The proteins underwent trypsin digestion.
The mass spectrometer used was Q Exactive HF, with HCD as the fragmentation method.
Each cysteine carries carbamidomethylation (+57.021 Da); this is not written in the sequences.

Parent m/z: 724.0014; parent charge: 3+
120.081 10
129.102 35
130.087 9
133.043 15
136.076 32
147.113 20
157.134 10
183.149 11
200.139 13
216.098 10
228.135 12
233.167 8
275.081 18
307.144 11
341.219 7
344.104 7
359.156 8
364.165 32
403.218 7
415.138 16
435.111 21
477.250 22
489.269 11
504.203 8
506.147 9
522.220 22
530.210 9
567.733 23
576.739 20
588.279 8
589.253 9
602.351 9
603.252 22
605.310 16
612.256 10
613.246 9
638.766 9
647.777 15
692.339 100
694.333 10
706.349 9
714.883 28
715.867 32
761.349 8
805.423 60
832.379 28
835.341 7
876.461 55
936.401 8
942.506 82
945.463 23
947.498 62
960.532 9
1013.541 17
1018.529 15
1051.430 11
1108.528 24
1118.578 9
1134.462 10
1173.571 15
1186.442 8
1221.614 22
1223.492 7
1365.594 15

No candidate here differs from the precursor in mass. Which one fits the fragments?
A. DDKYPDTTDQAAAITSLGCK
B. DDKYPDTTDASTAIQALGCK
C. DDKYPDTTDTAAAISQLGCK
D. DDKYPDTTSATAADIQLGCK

Result: C, DDKYPDTTDTAAAISQLGCK. Matched b and y ions stand at 9 for A, 9 for B, 20 for C and 9 for D.

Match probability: 0.99
Identified fragments:
y1-H2O 129.102
y1-NH3 130.087
C(cam) immonium 133.043
Y immonium 136.076
y1 147.113
SQ internal 216.098
y2 307.144
b3 359.156
y3 364.165
y7(2+) 403.218
y4 477.250
b4-H2O 504.203
b4 522.220
PDTTD internal 530.210
b10-H2O(2+) 567.733
b10(2+) 576.739
y5-NH3 588.279
b11-H2O(2+) 603.252
y5 605.310
b11(2+) 612.256
b12-H2O(2+) 638.766
b12(2+) 647.777
y6 692.339
y7 805.423
b7 835.341
y8 876.461
b8 936.401
y9 947.498
y10 1018.529
b9 1051.430
b10-H2O 1134.462
b13 1365.594
Probable second peptide in the scan: QVLYIADDNEIR/2 at m/z 724.87, with b2 228.135, b3 341.219, y7 832.379, y8 945.463, y9 1108.528, y10 1221.614